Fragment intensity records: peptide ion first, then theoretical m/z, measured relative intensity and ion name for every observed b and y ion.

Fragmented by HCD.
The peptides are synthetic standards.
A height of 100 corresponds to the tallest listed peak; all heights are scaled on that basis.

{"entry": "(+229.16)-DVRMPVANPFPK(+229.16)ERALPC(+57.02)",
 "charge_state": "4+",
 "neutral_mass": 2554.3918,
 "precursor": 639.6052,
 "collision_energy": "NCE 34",
 "peakList": {"179.048": [41, "y1"], "276.101": [67, "y2"], "300.687": [45, "b3++"], "345.197": [100, "b1"], "366.207": [10, "b4++"], "389.185": [2, "y3"], "444.266": [8, "b2"], "464.268": [14, "b6++"], "499.786": [10, "b7++"], "556.808": [67, "b8++"], "600.342": [29, "y8++"], "604.352": [8, "b12+++"], "605.334": [20, "b9++"], "616.324": [10, "y5"], "647.366": [8, "b13+++"], "673.876": [6, "y9++"], "678.868": [16, "b10++"], "699.399": [6, "b14+++"], "722.403": [35, "y10++"], "723.079": [4, "b15+++"], "737.741": [86, "y17+++"], "760.773": [8, "b16+++"], "779.424": [12, "y11++"], "814.943": [16, "y12++"], "864.477": [4, "y13++"], "913.003": [12, "y14++"], "1199.677": [10, "y8"]}}

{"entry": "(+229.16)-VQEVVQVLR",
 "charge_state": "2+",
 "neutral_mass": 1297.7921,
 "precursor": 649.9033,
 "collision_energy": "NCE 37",
 "peakList": {"175.119": [100, "y1"], "288.203": [8, "y2"], "329.239": [53, "b1"], "387.271": [11, "y3"], "457.297": [23, "b2"], "515.330": [11, "y4"], "586.340": [61, "b3"], "614.398": [19, "y5"], "685.408": [85, "b4"], "713.467": [25, "y6"], "784.477": [62, "b5"], "842.509": [26, "y7"], "912.535": [87, "b6"], "970.568": [93, "y8"], "1011.604": [37, "b7"], "1124.688": [30, "b8"]}}

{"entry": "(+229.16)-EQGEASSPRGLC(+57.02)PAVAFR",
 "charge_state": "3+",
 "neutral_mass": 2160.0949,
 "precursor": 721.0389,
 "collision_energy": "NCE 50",
 "peakList": {"175.119": [100, "y1"], "322.187": [12, "y2"], "330.695": [1, "y6++"], "359.213": [57, "b1"], "393.224": [16, "y3"], "487.271": [37, "b2"], "492.293": [12, "y4"], "544.293": [48, "b3"], "563.330": [10, "y5"], "586.299": [6, "b9++"], "614.810": [8, "b10++"], "622.340": [2, "y11++"], "660.383": [41, "y6"], "671.352": [10, "b11++"], "673.335": [86, "b4"], "709.372": [5, "y13++"], "744.373": [36, "b5"], "744.891": [1, "y14++"], "751.367": [9, "b12++"], "799.893": [2, "b13++"], "809.412": [1, "y15++"], "820.413": [16, "y7"], "831.405": [21, "b6"], "835.412": [3, "b14++"], "918.437": [18, "b7"], "920.465": [1, "b16++"], "933.497": [6, "y8"], "990.519": [21, "y9"], "1015.489": [4, "b8"], "1228.612": [2, "b10"]}}

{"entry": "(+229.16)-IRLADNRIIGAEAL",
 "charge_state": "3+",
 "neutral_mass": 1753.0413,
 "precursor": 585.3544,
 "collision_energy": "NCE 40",
 "peakList": {"132.102": [100, "y1"], "203.139": [43, "y2"], "250.181": [28, "b2++"], "343.254": [14, "b1"], "399.755": [75, "b5++"], "456.777": [7, "b6++"], "499.355": [7, "b2"], "534.827": [26, "b7++"], "591.369": [8, "b8++"], "676.422": [30, "b10++"], "706.404": [7, "y13++"], "711.941": [38, "b11++"], "776.462": [84, "b12++"], "798.503": [79, "b5"], "956.552": [24, "y9"], "1255.700": [5, "y12"]}}

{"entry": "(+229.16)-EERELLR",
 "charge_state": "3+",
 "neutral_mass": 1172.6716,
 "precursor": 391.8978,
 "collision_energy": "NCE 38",
 "peakList": {"175.119": [100, "y1"], "288.203": [55, "y2"], "322.682": [14, "b3++"], "343.719": [13, "y5++"], "359.213": [25, "b1"], "387.203": [32, "b4++"], "401.287": [48, "y3"], "408.240": [24, "y6++"], "443.745": [19, "b5++"], "488.255": [13, "b2"], "500.287": [10, "b6++"], "530.330": [18, "y4"]}}

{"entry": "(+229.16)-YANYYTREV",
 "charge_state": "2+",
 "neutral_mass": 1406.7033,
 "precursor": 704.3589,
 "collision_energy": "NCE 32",
 "peakList": {"118.086": [4, "y1"], "247.129": [6, "y2"], "393.234": [69, "b1"], "403.230": [11, "y3"], "464.271": [30, "b2"], "504.278": [10, "y4"], "578.314": [59, "b3"], "581.298": [97, "b7++"], "645.819": [58, "b8++"], "667.341": [17, "y5"], "741.377": [100, "b4"], "830.404": [16, "y6"], "904.440": [51, "b5"], "944.447": [25, "y7"], "1005.488": [23, "b6"], "1015.484": [51, "y8"]}}

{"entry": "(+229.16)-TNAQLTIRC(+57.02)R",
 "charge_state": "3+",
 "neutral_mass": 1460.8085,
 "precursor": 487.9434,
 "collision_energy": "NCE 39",
 "peakList": {"175.119": [56, "y1"], "302.671": [6, "y4++"], "331.218": [17, "b1"], "335.150": [22, "y2"], "353.195": [11, "y5++"], "409.737": [6, "y6++"], "445.261": [100, "b2"], "473.766": [6, "y7++"], "491.251": [6, "y3"], "509.285": [11, "y8++"], "516.298": [78, "b3"], "564.340": [11, "b8++"], "566.306": [22, "y9++"], "644.357": [89, "b4"], "705.382": [6, "y5"], "757.441": [11, "b5"]}}

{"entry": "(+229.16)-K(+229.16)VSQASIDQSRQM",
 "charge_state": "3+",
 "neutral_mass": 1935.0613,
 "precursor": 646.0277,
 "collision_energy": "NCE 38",
 "peakList": {"150.058": [7, "y1"], "278.117": [7, "y2"], "294.218": [43, "b1++"], "343.752": [20, "b2++"], "387.268": [44, "b3++"], "434.218": [4, "y3"], "451.297": [61, "b4++"], "486.816": [84, "b5++"], "521.250": [9, "y4"], "530.332": [63, "b6++"], "586.874": [20, "b7++"], "587.428": [12, "b1"], "644.387": [100, "b8++"], "649.309": [98, "y5"], "708.417": [15, "b9++"], "751.933": [9, "b10++"], "764.336": [24, "y6"], "877.420": [13, "y7"], "964.452": [23, "y8"], "972.624": [7, "b5"], "1035.489": [19, "y9"], "1163.547": [6, "y10"], "1250.579": [15, "y11"], "1349.648": [7, "y12"]}}

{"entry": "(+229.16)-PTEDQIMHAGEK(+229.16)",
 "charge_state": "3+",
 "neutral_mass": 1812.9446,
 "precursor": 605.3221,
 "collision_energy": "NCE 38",
 "peakList": {"376.276": [34, "y1"], "385.722": [39, "y5++"], "428.271": [7, "b2"], "451.242": [2, "y6++"], "505.318": [10, "y2"], "557.313": [15, "b3"], "562.340": [87, "y3"], "571.813": [2, "y8++"], "591.295": [11, "b8++"], "626.813": [3, "b9++"], "633.377": [100, "y4"], "672.340": [40, "b4"], "770.436": [32, "y5"], "800.399": [82, "b5"], "901.476": [13, "y6"], "913.483": [48, "b6"], "1044.523": [35, "b7"]}}